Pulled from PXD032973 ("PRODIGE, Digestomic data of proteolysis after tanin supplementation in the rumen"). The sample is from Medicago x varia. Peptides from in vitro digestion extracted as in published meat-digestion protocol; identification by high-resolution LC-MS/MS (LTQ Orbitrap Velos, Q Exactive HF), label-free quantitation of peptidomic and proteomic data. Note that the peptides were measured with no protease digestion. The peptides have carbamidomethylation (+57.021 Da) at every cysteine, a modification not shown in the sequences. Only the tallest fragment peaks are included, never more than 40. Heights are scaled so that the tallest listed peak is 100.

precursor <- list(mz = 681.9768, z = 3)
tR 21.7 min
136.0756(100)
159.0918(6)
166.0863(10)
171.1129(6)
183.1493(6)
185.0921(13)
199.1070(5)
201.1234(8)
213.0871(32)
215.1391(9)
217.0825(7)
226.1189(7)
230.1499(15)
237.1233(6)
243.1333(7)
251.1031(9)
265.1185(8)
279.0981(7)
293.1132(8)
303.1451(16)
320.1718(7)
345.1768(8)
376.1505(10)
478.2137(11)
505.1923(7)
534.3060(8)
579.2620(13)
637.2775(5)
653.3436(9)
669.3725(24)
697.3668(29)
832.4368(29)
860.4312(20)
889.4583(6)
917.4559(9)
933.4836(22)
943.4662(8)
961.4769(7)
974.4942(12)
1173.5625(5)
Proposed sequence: YRLTYYTPDYETKDTD (confidence 0.99)
Mods: none; Molecular formula: C92H130N20O33; Monoisotopic mass: 2042.9109 Da; Precursor mass error: -1.1 ppm; Matched intensity: 84%; Backbone bonds with an ion: 8 of 15; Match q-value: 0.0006; Neutral mass: 2042.909 Da; Stretches of unproven order: Y1-R2, L3-T4, P8-D9, Y10-E11, K13-D16
Assigned peaks: 136.08 imm Y; 213.09 int PD; 697.37 b(5); 832.44 a(6); 669.37 a(5); 933.48 a(7); 860.43 b(6); 303.15 b(2)-NH3; 230.15 int TK; 185.09 int PD-CO; 579.26 y(5); 478.21 y(4); 376.15 int PDY; 251.10 int DY-CO; 215.14 int LT; 265.12 int TY; 293.11 int YE; 534.31 b(4); 345.18 int TKD; 943.47 b(7)-H2O; 505.19 int PDYE; 217.08 y(2)-H2O; 961.48 b(7); 320.17 b(2); 279.10 int DY; 237.12 int TY-CO; 171.11 int TP-CO; 199.11 int TP; 1173.56 b(9)